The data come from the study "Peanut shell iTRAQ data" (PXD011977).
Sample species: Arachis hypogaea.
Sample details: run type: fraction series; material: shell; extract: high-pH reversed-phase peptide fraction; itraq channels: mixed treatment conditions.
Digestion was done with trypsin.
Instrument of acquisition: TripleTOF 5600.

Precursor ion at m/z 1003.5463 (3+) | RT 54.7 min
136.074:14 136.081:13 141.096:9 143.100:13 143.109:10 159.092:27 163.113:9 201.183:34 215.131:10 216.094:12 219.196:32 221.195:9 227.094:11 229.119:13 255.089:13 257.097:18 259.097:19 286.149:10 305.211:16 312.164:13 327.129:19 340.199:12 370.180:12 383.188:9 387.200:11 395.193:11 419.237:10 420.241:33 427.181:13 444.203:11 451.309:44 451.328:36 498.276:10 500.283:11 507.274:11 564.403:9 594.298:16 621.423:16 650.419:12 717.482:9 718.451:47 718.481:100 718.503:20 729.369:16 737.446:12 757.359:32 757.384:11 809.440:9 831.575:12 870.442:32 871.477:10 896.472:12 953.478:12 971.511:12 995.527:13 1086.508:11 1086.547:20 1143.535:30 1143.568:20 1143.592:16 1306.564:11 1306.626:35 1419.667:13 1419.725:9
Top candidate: [iTRAQ8plex]-DSSYITDGYLENTIDWIPGIK[iTRAQ8plex] (confidence 99%)
Chemical formula: C123[13C]14H210N30[15N]2O43 | Theoretical neutral mass: 3007.5640 Da | Intensity explained: 39% | Cleavages seen: 14 of 20 | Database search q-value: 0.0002 | Source protein: Glycosyltransferase (Ahy_A07g036410, A0A445CG20) | Protein positions: 177-197 | Protein's organism: Arachis hypogaea | Neutral mass: 3007.617 Da | Order not shown by the fragments: E11-W16, I20-K21
Peak annotations:
ion	m/z
imm Y	136.074
imm W	159.092
whole tag	305.211
b(1)	420.241
b(2)	507.274
y(2)	564.403
b(3)	594.298
y(3)	621.423
y(4)	718.481
a(4)	729.369
b(4)	757.359
y(5)	831.575
b(5)	870.442
b(6)-H2O	953.478
b(6)	971.511
b(7)	1086.508
b(8)	1143.535
b(9)	1306.626
b(10)	1419.667